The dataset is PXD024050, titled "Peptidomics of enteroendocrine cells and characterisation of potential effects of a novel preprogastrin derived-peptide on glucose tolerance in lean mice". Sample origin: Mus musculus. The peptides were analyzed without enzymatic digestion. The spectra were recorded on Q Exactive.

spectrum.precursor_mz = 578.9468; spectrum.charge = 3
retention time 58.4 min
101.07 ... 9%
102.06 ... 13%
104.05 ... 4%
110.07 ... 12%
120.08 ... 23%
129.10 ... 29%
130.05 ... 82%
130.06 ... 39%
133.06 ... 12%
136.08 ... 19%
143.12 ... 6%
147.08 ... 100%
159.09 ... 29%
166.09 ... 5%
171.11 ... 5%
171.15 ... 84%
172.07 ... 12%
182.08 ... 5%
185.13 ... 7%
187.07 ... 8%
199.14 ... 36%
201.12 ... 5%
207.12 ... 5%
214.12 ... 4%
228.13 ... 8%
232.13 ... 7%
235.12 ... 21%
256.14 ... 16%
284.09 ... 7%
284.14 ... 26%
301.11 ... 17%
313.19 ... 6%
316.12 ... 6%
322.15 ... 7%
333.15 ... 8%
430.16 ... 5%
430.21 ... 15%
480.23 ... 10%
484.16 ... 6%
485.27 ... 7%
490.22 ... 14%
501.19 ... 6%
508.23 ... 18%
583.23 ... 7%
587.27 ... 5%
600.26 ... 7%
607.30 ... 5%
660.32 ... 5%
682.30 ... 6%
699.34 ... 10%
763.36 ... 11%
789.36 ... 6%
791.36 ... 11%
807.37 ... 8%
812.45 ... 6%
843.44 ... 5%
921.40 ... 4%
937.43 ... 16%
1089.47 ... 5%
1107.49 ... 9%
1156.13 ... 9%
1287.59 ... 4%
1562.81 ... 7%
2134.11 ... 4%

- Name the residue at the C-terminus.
  Glutamine, i.e. Q.

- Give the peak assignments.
  147.08: y1; 333.15: y2; 430.21: y3; 937.43: y7; 199.14: b2; 313.19: b3; 130.05: y1-NH3; 316.12: y2-NH3; 682.30: b7-NH3; 171.15: a2; 143.12: internal-AV-CO; 171.11: internal-AV; 172.07: internal-NG; 187.07: internal-GE; 207.12: internal-PH-CO; 214.12: internal-VN; 235.12: internal-PH; 256.14: internal-WP-CO; 284.14: internal-WP; 301.11: internal-NGE; 322.15: internal-PHS; 430.16: internal-NGEE; 508.23: internal-PHSW; 791.36: internal-PHSWPW; 101.07: immonium Q; 102.06: immonium E; 110.07: immonium H; 159.09: immonium W

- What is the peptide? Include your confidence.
  - VVNGEEAVPHSWPWQ: near certain, 99%

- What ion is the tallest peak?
  The annotation at m/z 147.08 is y1, which stands for the last residue (Q), charge 1+.